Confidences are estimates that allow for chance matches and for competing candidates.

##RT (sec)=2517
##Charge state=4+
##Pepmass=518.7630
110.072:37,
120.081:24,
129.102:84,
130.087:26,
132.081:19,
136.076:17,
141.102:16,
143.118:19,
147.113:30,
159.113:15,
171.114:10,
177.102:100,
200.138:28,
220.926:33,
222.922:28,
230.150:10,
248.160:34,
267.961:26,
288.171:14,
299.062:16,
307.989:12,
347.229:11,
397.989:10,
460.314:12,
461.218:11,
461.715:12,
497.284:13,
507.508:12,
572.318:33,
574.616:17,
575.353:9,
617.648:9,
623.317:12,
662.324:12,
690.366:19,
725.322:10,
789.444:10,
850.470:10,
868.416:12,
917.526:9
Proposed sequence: [Carbamidomethyl]-FKENSEHPEKVDDLVTK
How sure: 70%
Alternatives: FKENSEH[Carbamidomethyl]PEKVDDLVTK, probability 10%
The doubt is over which residue is modified.
Peaks accounted for, taking the likeliest candidate:
| m/z | ion |
|---|---|
| 110.072 | H immonium |
| 120.081 | F immonium |
| 129.102 | y1-H2O |
| 130.087 | y1-NH3 |
| 147.113 | y1 |
| 177.102 | a1 |
| 230.150 | y2-H2O |
| 248.160 | y2 |
| 288.171 | y5^2 |
| 347.229 | y3 |
| 460.314 | y4 |
| 572.318 | y10^2 |
| 623.317 | y16^3 |
| 690.366 | y6 |
| 789.444 | y7 |
| 917.526 | y8 |

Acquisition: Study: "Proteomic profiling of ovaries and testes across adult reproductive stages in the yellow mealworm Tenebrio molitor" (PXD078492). The sample analysed here came from Tenebrio molitor. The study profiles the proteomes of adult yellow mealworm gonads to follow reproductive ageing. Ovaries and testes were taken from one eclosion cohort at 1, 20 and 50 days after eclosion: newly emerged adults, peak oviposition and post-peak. Sample conditions: material: ovary; time: 1 days post-eclosion. The protease used was trypsin. Spectra were recorded on Q Exactive HF using HCD fragmentation.